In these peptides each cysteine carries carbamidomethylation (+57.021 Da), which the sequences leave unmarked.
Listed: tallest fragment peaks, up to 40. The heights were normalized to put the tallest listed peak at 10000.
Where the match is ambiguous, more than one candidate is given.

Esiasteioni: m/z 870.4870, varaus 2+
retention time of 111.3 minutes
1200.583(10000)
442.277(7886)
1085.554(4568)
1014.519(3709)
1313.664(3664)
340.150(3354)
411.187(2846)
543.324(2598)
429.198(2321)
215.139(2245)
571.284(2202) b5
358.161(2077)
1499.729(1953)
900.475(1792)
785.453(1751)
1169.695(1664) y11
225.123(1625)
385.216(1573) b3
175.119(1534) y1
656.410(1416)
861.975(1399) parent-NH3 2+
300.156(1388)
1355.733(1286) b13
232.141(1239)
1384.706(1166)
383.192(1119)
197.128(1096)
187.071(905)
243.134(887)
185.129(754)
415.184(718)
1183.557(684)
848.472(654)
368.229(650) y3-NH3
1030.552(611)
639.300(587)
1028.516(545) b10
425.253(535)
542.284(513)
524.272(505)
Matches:
1. RLDADLGGTEILTPLR (confidence 0.90)
Mods: none
Molecular formula: C75H130N22O25
Calculated mass: 1738.9577 Da
Precursor error: +1.0 ppm
Bond coverage: 5 of 15
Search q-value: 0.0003
Protein match: von Willebrand factor A domain-containing protein 5A (Vwa5a, Q75WE7)
Residues: 359-374
Order not shown by the fragments: R1-D3, A4-D5, L6-E10, I11-T13, P14-L15

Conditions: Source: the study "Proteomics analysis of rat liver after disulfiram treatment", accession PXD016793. The sample derives from Rattus norvegicus. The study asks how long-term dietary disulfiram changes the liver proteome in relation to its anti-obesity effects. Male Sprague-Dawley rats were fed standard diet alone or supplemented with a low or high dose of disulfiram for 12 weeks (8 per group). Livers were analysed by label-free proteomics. Sample conditions: strain: Sprague-Dawley; material: liver; treatment: none (standard diet alone); dose: 0 mg/kg body weight; medium: standard diet; time: 12 weeks. Proteolytic enzyme: trypsin. The fragmentation method was HCD, and the measurements were made on Q Exactive.